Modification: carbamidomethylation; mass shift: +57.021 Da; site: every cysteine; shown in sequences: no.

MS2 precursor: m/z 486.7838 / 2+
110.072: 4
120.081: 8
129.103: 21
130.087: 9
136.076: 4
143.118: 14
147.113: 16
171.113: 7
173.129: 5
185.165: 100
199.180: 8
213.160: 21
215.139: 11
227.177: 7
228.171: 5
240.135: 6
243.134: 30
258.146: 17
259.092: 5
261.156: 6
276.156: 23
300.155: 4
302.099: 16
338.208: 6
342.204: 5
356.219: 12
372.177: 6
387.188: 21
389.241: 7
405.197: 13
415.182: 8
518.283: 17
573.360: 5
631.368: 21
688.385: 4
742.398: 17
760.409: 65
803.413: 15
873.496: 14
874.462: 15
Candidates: {"VIELLEEK": "very high, 99%"}
Matched intensity: 78%; Bonds covered: 7 of 7; Taxon: Clostridioides difficile; Precursor neutral mass: 971.553 Da; Residues the ladder does not order: none
Fragment ions: 147.113 -> y1, 276.156 -> y2, 405.197 -> y3, 518.283 -> y4, 631.368 -> y5, 760.409 -> y6, 873.496 -> y7, 213.160 -> b2, 342.204 -> b3, 129.103 -> y1-H2O, 130.087 -> y1-NH3, 258.146 -> y2-H2O, 387.188 -> y3-H2O, 742.398 -> y6-H2O, 185.165 -> a2, 199.180 -> internal LL-CO, 215.139 -> internal IE-CO, 227.177 -> internal LL, 243.134 -> internal IE, 259.092 -> internal EE, 338.208 -> internal IEL-H2O, 356.219 -> internal IEL, 372.177 -> internal LEE

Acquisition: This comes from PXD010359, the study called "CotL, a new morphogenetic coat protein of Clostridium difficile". The sample was prepared from Clostridioides difficile 630. Recorded for this sample: strain: 630; material: spores; extract: total spore proteins, urea 8 M. Protease for the digest: trypsin. Fragment spectra were generated by HCD and measured on Q Exactive HF.